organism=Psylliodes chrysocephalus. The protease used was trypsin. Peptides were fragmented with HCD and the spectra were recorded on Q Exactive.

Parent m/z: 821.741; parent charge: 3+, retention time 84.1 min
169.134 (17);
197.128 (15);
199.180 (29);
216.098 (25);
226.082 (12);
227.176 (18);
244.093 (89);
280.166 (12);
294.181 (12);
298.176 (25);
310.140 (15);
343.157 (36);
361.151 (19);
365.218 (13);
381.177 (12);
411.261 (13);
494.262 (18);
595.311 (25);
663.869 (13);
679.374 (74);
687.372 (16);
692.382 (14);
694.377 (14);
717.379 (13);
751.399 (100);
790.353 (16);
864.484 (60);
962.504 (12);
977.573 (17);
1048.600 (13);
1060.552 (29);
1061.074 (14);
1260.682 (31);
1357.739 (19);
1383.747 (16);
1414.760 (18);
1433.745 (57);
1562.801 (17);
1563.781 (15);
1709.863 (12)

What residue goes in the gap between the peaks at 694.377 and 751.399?
Subtraction gives 57.022, which matches the residue mass of glycine (G) (57.021).

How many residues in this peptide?
23 residues.

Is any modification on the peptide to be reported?
No, none.

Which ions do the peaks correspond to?
* 294.181 = y2
* 365.218 = y3
* 494.262 = y4
* 595.311 = y5
* 694.377 = y6
* 751.399 = y7
* 864.484 = y8
* 977.573 = y9
* 1048.600 = y10
* 1260.682 = y12
* 1357.739 = y13
* 679.374 = y13²⁺
* 1414.760 = y14
* 361.151 = b3
* 790.353 = b7
* 199.180 = int(IL-CO)
* 227.176 = int(IL)
* 310.140 = int(PPD)
* 381.177 = int(PPDA)

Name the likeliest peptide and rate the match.
SSWWSGVQMGPPDAILGVTEAFK (99%)

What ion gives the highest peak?
The peak at m/z 751.399 belongs to y7, i.e. the last 7 residues (GVTEAFK), charge 1+.

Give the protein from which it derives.
Aspartate aminotransferase (PSYICH_LOCUS13423, A0A9P0D3T5), residues 24 to 46.

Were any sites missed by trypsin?
There are none.

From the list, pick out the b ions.
b3 and b7.